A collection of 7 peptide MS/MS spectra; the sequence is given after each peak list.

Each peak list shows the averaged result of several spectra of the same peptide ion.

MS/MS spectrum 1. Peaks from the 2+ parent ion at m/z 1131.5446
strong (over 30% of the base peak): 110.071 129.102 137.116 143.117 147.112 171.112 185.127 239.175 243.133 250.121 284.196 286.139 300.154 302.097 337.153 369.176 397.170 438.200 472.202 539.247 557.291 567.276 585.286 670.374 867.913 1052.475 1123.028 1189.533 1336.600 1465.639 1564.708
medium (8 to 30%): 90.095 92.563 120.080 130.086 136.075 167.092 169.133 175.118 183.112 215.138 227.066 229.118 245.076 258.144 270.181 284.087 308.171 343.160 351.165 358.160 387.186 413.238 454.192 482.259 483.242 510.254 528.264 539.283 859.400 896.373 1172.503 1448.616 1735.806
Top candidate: IGIEDGIVEFHRNNETTSCK
Estimated probability: 0.99
Other possibilities: n/a
Modified residues: none | Elemental formula: C95H152N28O34S | Protein's organism: Escherichia coli
Ions assigned: 110.071 -> immonium H | 120.080 -> immonium F | 129.102 -> y1-H2O | 130.086 -> y1-NH3 | 143.117 -> a2 | 147.112 -> y1 | 171.112 -> b2 | 215.138 -> int IE-CO | 227.066 -> int ED-H2O | 229.118 -> int VE | 243.133 -> int IE | 245.076 -> int ED | 250.121 -> y2 | 270.181 -> int GIV | 284.087 -> int EDG-H2O | 284.196 -> b3 | 286.139 -> int DGI | 300.154 -> int GIE | 302.097 -> int EDG | 337.153 -> y3 | 358.160 -> int IED | 413.238 -> b4 | 438.200 -> y4 | 510.254 -> b5-H2O | 528.264 -> b5 | 539.247 -> y5 | 557.291 -> a6 | 567.276 -> b6-H2O | 585.286 -> b6 | 859.400 -> y15-NH3^2 | 867.913 -> y15^2 | 896.373 -> y8 | 1052.475 -> y9 | 1123.028 -> precursor-NH3^2 | 1172.503 -> y10-NH3 | 1189.533 -> y10 | 1336.600 -> y11 | 1448.616 -> y12-NH3 | 1465.639 -> y12 | 1564.708 -> y13

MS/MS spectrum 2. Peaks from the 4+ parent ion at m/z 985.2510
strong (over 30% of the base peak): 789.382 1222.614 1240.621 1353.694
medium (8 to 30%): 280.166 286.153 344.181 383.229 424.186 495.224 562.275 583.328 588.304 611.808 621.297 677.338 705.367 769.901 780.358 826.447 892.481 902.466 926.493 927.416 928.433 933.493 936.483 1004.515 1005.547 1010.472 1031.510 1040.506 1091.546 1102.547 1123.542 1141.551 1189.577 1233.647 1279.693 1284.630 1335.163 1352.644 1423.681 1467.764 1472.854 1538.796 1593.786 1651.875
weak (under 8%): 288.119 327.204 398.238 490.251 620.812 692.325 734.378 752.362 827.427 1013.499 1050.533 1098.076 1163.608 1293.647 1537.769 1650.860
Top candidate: IDDAEVHFLTVIPSLPYYASLGLAYSAELPAMDDLK
Estimated probability: 0.99
Other possibilities: n/a
Modified residues: none | Elemental formula: C182H277N39O56S | Protein's organism: Escherichia coli
Ions assigned: 288.119 -> int SAE | 424.186 -> int PYY | 490.251 -> y4 | 495.224 -> int PYYA | 562.275 -> b10-H2O^2 | 611.808 -> b11-H2O^2 | 620.812 -> b11^2 | 621.297 -> y5 | 692.325 -> y6 | 752.362 -> a7 | 780.358 -> b7 | 789.382 -> y7 | 902.466 -> y8 | 927.416 -> b8 | 928.433 -> b8 isotope | 1013.499 -> y9-H2O | 1031.510 -> y9 | 1040.506 -> b9 | 1102.547 -> y10 | 1123.542 -> b10-H2O | 1141.551 -> b10 | 1189.577 -> y11 | 1222.614 -> b11-H2O | 1240.621 -> b11 | 1352.644 -> y12 | 1353.694 -> b12 | 1423.681 -> y13 | 1537.769 -> b14 | 1538.796 -> b14 isotope | 1593.786 -> y15 | 1650.860 -> b15 | 1651.875 -> b15 isotope

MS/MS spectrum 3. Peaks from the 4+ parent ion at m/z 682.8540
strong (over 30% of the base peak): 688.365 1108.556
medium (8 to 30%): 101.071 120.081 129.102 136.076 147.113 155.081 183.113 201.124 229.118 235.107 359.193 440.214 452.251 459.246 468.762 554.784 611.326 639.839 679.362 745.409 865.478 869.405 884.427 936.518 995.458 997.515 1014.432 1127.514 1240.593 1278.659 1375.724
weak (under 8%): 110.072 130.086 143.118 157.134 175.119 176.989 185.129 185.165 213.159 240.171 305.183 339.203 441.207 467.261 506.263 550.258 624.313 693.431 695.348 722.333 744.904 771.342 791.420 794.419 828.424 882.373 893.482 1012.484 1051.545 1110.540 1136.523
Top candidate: IDQGLNEHGYIIPGLGDAGDKIFGTK
Estimated probability: 0.99
Other possibilities: n/a
Modified residues: none | Elemental formula: C122H190N32O39 | Protein's organism: Escherichia coli
Ions assigned: 101.071 -> immonium Q | 110.072 -> immonium H | 120.081 -> immonium F | 129.102 -> y1-H2O | 130.086 -> y1-NH3 | 136.076 -> immonium Y | 147.113 -> y1 | 155.081 -> int PG | 201.124 -> a2 | 229.118 -> b2 | 305.183 -> y3 | 440.214 -> int PGLGD | 452.251 -> y4 | 459.246 -> y14^3 | 468.762 -> y9^2 | 554.784 -> y11^2 | 611.326 -> y12^2 | 639.839 -> y13^2 | 679.362 -> y14-H2O^2 | 688.365 -> y14^2 | 693.431 -> y6 | 744.904 -> y15^2 | 745.409 -> y15^2 isotope | 791.420 -> y23^3 | 865.478 -> y8 | 936.518 -> y9 | 1051.545 -> y10 | 1108.556 -> y11 | 1127.514 -> b10 | 1240.593 -> b11 | 1278.659 -> y13 | 1375.724 -> y14

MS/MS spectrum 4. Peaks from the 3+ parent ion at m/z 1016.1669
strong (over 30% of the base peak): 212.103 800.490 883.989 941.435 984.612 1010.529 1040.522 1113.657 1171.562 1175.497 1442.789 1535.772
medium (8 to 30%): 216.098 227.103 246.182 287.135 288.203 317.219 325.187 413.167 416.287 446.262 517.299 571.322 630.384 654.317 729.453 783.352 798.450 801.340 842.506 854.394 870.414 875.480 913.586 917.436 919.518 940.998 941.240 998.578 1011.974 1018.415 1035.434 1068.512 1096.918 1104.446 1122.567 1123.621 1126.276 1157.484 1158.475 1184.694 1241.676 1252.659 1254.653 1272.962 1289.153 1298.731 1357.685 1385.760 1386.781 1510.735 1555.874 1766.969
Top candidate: IHTSAC(+57.02)TVAVMPELPDAELPDIN(+0.98)PADLR
Estimated probability: 0.90
Other possibilities: n/a
Modified residues: carbamidomethylation on C6 and deamidation on N23 | Elemental formula: C131H212N34O45S2 | Protein's organism: Escherichia coli
Ions assigned: 288.203 -> y2 | 413.167 -> int PDAE | 571.322 -> y5 | 870.414 -> b8 | 1040.522 -> b10 | 1171.562 -> b11 | 1510.735 -> b14

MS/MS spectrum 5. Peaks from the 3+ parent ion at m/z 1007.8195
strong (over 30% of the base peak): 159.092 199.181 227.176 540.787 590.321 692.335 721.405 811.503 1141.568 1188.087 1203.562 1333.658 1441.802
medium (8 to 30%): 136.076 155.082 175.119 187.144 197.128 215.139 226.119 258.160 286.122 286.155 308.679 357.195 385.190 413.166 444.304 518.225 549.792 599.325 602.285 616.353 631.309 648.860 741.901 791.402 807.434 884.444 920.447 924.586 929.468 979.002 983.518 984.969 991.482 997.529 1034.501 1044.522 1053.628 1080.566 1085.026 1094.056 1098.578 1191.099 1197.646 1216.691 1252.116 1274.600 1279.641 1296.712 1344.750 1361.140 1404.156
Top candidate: ITSGC(+57.02)QGMVMVEDAEGGLAGIITDGDLRR
Estimated probability: 0.90
Other possibilities: n/a
Modified residues: carbamidomethylation on C5 | Elemental formula: C123H209N37O45S3
Ions assigned: 175.119 -> y1 | 187.144 -> a2 | 197.128 -> b2-H2O | 215.139 -> b2 | 308.679 -> y5^2 | 444.304 -> y3 | 599.325 -> y5-NH3 | 616.353 -> y5 | 807.434 -> y16^2 | 929.468 -> y18^2 | 979.002 -> y19^2 | 1044.522 -> y20^2 | 1094.056 -> y21^2 | 1188.087 -> y23^2 | 1252.116 -> y24^2 | 1404.156 -> y27^2

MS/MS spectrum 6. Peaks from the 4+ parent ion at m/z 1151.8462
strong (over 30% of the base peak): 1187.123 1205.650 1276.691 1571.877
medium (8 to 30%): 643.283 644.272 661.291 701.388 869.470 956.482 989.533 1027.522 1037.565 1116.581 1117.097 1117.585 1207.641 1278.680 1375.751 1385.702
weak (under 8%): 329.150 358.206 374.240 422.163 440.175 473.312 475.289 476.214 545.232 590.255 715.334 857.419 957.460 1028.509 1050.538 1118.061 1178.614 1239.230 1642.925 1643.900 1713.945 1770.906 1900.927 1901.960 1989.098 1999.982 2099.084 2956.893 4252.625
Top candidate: IGDAN(+0.98)TIGTRPDN(+0.98)GLLSLGVSYRFGQGEAAPVVAPAPAPAPEVQTK
Estimated probability: 0.90
Other possibilities: n/a
Modified residues: deamidation on N5 and deamidation on N13 | Elemental formula: C203H323N55O67
Ions assigned: 329.150 -> int GEAA | 358.206 -> y3-H2O | 475.289 -> y4 | 701.388 -> y6 | 869.470 -> y8 | 1027.522 -> b21^2 | 1037.565 -> y10 | 1116.581 -> y23^2 | 1117.097 -> y23^2 isotope | 1117.585 -> y23^2 2nd isotope | 1178.614 -> b23-NH3^2 | 1187.123 -> b23^2 | 1205.650 -> y12 | 1276.691 -> y13 | 1375.751 -> y14 | 1571.877 -> y16 | 1642.925 -> y17 | 1713.945 -> y18

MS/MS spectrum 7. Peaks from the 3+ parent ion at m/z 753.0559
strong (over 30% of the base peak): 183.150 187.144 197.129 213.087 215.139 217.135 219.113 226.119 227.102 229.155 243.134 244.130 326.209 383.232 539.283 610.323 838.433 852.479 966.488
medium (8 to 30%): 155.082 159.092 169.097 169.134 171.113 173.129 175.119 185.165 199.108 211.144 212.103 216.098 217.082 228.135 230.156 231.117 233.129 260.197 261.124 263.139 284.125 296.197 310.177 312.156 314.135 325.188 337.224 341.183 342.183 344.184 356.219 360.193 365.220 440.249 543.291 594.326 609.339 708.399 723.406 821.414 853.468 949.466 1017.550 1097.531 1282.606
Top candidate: ITVFAAASLTNAMQDIATQYK
Estimated probability: 0.90
Other possibilities: n/a
Modified residues: none | Elemental formula: C100H161N25O32S
Ions assigned: 187.144 -> a2 | 197.129 -> b2-H2O | 215.139 -> b2 | 296.197 -> b3-H2O | 310.177 -> y2 | 539.283 -> y4 | 610.323 -> y5 | 723.406 -> y6 | 821.414 -> y7-NH3 | 838.433 -> y7 | 949.466 -> y8-NH3 | 966.488 -> y8 | 1097.531 -> y9 | 1282.606 -> y11

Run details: The sample originates from Escherichia coli. Fragmentation method: HCD.